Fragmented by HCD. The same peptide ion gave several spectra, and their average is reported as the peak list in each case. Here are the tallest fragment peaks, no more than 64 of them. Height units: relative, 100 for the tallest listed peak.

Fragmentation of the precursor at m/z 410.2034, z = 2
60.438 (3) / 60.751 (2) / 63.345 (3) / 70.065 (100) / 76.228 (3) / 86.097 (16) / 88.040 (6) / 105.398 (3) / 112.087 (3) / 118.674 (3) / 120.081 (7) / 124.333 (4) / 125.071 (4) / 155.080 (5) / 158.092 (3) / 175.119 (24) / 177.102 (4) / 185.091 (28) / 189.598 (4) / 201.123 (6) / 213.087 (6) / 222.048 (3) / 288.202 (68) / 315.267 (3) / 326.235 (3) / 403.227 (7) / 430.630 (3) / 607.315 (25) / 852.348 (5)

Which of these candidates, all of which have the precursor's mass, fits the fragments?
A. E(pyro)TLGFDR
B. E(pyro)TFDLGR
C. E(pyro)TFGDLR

The answer is E(pyro)TFGDLR, option C.

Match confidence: 0.99
Explained peaks:
175.119 y1
288.202 y2
403.227 y3
607.315 y5
213.087 b2
158.092 y1-17
185.091 a2
86.097 imm L/I
88.040 imm D
112.087 imm R-17
120.081 imm F